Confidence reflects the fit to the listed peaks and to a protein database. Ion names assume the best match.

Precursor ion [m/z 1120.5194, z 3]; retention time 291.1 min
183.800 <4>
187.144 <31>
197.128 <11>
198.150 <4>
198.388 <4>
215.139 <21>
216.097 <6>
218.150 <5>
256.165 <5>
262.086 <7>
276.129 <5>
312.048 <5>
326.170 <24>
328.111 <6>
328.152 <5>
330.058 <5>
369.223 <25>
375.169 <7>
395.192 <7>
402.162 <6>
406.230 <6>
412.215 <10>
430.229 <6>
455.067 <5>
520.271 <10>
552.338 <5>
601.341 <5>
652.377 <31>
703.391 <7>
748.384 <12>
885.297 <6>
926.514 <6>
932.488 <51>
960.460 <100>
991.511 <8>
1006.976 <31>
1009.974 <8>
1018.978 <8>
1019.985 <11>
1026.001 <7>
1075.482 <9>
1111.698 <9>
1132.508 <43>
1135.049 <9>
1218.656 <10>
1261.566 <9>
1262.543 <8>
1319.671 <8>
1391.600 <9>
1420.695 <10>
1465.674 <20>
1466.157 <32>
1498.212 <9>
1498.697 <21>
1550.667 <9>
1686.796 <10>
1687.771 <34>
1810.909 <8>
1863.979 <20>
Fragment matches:
y2 +AK	218.15
y4 +ST	406.23
y5 +N	520.27
y7 +DI	748.38
y9 +PD	960.46
y10 +D	1075.48
y11 +G	1132.51
y12 +E	1261.57
y26++	1465.67
b2 +TL	215.14
b4 +TN	430.23
b2-H2O	197.13
b4-H2O	412.22
a2	187.14
PVE internal	326.17
DPD internal	328.11
What it could be: {"TLTNPVENLTHVTLFEC[Carbamidomethyl]EEGDPDDINSTAK": 0.90}
Elemental formula: C142H223N37O55S; Bonds covered: 10 of 29; Protein: Dynactin subunit 4 (DCTN4, Q9UJW0); Neutral mass: 3358.536 Da; Residues whose order the peaks leave open: T1-L2, T3-N4, P5-E18, P22-D23, D24-I25, S27-T28, A29-K30

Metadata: Source species: Homo sapiens. Fragmentation: HCD.